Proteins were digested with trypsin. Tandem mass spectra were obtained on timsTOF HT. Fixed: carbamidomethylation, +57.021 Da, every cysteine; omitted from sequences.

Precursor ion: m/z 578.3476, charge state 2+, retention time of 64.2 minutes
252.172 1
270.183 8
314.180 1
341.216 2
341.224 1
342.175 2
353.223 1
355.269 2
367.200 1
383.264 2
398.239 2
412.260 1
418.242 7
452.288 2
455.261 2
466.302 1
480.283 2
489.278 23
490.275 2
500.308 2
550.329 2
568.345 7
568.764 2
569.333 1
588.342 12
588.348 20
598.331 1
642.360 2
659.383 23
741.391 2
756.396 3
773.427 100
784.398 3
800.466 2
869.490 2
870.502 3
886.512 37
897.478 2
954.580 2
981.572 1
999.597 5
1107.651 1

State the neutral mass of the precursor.
1154.681 Da = 2 × (m/z − 1.00728).

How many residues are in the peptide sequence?
Its length is 12 residues.

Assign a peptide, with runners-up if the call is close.
GVLINAVASVGR, probability 0.99

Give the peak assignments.
252.172: b3-H2O, 270.183: b3, 314.180: y3-NH3, 341.216: int LIN, 355.269: a4, 383.264: b4, 398.239: int INAV, 418.242: y4, 480.283: b5-NH3, 489.278: y5, 500.308: y10++, 550.329: b6-H2O, 568.345: b6, 569.333: precursor-H2O++, 588.348: y6, 642.360: y7-NH3, 659.383: y7, 756.396: y8-NH3, 773.427: y8, 869.490: y9-NH3, 886.512: y9, 981.572: b11, 999.597: y10

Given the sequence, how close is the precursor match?
theoretical_mz=578.3459; error=+3.0 ppm.

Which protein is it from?
Tail fiber protein (A0A6M4B9N9, Pseudomonas phage), residues 120 to 131.